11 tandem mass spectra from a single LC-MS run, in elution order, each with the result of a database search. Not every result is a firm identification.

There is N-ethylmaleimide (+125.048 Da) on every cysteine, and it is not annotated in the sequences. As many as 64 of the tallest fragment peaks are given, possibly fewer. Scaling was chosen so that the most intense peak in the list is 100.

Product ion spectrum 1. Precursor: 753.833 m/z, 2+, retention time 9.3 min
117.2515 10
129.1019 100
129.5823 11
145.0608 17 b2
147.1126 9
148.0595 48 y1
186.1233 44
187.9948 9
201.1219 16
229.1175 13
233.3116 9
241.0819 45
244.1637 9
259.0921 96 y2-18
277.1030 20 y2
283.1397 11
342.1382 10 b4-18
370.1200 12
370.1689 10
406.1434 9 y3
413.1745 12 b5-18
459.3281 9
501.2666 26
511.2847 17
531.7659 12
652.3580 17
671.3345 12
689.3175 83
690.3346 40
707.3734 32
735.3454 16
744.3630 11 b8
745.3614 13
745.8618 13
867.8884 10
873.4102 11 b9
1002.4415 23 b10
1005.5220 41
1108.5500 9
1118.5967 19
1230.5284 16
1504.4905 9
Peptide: GSSQAGKQEEVEEE
Confidence: probable
Also possible: none
Protein match: Choline transporter-like protein (Slc44a2, A0A8L2QQY0) | Species: Rattus norvegicus | Order not shown by the fragments: G1-S2, S3-Q8

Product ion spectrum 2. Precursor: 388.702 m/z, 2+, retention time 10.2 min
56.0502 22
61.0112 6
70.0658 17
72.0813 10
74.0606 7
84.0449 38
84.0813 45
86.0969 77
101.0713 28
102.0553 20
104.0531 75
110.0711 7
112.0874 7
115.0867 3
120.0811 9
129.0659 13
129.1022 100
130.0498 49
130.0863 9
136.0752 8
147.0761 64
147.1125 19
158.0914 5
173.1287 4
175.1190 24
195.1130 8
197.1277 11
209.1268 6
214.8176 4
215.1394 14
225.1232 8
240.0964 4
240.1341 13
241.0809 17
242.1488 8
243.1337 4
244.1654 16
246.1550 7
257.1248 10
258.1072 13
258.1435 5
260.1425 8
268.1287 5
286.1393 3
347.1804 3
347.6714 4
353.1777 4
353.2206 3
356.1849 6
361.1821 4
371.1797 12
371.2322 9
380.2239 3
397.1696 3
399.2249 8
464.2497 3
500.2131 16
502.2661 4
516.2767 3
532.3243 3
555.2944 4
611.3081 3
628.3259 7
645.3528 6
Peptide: no reliable match

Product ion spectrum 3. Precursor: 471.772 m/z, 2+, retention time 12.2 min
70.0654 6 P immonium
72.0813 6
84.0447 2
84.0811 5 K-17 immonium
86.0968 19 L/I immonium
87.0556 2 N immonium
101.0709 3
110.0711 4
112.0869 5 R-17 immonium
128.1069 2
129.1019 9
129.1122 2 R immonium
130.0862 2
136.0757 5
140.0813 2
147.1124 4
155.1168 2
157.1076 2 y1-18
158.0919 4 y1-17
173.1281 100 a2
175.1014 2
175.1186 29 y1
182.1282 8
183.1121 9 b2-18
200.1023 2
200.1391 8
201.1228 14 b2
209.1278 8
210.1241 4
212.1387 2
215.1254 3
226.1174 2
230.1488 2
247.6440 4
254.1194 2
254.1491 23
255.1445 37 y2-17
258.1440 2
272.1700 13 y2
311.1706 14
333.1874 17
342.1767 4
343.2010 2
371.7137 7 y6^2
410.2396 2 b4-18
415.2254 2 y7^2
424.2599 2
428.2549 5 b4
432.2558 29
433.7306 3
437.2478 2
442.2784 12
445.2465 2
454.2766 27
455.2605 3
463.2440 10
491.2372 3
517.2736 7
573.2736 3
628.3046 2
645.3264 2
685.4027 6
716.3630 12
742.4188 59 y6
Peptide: ISNLKDPR
Confidence: outside chance
Also possible: none

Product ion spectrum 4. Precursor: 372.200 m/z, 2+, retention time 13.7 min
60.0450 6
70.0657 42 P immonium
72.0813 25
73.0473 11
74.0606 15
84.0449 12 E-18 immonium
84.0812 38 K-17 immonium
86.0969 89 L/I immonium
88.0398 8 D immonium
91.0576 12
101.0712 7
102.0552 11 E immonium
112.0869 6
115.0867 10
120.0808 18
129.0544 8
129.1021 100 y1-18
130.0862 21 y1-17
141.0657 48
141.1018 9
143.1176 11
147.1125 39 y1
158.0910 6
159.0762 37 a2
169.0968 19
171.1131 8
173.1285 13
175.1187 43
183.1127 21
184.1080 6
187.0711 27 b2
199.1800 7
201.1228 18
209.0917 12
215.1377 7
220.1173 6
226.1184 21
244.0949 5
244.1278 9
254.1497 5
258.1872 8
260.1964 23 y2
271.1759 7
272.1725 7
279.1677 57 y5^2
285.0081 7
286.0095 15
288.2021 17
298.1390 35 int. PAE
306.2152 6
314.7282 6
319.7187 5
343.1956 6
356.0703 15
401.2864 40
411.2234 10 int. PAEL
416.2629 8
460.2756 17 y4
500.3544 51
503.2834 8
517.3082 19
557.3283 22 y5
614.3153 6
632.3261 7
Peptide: ADPAELK
Confidence: outside chance
Also possible: none

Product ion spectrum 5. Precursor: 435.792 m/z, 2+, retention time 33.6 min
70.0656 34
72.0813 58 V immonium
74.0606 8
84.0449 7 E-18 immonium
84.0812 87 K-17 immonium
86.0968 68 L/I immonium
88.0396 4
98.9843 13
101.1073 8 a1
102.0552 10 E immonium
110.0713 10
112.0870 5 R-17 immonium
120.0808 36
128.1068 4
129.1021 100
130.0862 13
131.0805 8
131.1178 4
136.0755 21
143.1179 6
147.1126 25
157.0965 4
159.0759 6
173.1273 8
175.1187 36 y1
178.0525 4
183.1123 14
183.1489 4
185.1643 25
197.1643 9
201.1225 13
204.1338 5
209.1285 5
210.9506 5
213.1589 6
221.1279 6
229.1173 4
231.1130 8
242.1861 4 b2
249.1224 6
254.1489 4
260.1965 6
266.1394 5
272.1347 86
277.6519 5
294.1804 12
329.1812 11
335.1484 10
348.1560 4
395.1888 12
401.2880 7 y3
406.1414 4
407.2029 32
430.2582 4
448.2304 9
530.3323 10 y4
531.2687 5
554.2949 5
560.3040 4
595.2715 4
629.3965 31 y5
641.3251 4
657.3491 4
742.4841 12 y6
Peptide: KLVELLR
Confidence: favoured
Also possible: none

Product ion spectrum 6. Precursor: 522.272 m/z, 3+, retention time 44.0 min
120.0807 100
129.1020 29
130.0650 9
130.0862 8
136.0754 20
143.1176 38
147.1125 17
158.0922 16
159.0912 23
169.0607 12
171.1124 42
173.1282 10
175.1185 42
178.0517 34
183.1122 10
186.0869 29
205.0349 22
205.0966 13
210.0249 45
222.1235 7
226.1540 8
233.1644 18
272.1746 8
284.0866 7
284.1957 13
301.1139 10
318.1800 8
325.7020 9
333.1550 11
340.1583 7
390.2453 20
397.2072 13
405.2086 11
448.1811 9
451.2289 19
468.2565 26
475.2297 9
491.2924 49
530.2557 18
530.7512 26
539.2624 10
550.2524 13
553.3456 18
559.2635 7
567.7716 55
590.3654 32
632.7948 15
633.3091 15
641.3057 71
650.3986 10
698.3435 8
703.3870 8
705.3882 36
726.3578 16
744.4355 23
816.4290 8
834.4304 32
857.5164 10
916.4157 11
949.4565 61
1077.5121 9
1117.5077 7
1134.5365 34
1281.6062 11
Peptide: no reliable match

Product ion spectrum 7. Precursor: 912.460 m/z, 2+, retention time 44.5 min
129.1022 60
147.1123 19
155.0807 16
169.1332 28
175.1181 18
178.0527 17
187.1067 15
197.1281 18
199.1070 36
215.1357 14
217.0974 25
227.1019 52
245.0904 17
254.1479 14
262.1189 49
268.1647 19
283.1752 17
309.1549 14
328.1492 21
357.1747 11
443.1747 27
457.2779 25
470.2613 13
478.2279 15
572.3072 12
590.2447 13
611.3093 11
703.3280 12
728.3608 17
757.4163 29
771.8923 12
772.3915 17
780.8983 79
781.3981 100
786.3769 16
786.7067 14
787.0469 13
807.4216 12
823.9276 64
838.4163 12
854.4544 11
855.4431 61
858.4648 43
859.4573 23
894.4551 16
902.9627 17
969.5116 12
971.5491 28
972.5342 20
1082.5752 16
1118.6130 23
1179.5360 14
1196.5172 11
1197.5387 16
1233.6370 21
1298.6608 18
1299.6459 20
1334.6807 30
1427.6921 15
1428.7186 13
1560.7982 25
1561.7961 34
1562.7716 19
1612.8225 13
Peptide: no reliable match

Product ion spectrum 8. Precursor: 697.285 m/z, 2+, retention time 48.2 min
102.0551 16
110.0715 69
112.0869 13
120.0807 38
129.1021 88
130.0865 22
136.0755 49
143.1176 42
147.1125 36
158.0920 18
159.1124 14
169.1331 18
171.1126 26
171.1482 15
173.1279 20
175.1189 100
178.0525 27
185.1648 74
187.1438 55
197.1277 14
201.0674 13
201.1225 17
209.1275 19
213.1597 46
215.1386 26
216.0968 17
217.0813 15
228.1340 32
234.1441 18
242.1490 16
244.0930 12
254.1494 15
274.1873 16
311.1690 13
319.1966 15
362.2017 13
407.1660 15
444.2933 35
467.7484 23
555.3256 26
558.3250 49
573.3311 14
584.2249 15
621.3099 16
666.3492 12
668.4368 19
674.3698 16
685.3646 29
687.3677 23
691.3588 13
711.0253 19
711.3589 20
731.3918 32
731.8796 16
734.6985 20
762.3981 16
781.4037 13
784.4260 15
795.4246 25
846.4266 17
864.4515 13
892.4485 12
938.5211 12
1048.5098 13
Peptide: none found

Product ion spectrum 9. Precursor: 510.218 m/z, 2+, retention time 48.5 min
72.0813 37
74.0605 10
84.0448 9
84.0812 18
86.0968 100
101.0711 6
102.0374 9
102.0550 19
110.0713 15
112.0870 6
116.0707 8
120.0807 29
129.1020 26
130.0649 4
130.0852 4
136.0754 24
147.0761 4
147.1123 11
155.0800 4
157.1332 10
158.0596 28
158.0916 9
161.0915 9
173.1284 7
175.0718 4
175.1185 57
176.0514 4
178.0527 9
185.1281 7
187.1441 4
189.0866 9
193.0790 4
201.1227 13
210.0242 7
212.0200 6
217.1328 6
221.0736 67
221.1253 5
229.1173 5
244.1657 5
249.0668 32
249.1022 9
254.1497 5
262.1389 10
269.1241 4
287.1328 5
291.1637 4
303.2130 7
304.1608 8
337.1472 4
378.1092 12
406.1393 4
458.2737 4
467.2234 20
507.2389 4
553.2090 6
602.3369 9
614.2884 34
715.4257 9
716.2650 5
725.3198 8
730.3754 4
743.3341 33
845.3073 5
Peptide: unknown

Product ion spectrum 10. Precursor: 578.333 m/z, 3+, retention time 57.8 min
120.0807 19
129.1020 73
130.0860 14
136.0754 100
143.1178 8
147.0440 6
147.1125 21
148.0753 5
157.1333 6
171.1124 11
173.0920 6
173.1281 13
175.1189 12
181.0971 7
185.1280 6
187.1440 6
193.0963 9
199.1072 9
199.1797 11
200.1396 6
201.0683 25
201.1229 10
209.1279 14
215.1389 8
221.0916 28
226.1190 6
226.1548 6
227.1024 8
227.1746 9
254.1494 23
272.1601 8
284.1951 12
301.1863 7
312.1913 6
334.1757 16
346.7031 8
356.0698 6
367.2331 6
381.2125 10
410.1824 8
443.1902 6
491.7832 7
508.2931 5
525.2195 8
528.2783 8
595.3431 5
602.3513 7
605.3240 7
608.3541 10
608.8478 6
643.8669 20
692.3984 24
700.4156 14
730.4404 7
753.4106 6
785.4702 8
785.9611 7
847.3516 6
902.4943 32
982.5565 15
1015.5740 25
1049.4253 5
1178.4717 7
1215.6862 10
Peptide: not identified

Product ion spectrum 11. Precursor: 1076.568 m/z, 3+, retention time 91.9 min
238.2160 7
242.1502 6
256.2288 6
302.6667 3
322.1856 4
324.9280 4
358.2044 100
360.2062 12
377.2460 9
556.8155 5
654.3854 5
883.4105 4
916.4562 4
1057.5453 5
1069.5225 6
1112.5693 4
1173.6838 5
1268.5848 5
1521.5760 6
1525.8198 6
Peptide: no confident match

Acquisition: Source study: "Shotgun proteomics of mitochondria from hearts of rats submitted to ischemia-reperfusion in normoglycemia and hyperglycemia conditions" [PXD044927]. Organism: Rattus norvegicus. Experimental condition: material: cardiac mitochondria; treatment: ex vivo ischemia-reperfusion; medium: hyperglycemic Krebs-Henseleit buffer. Proteolytic enzyme: trypsin. Source instrument: Q Exactive HF.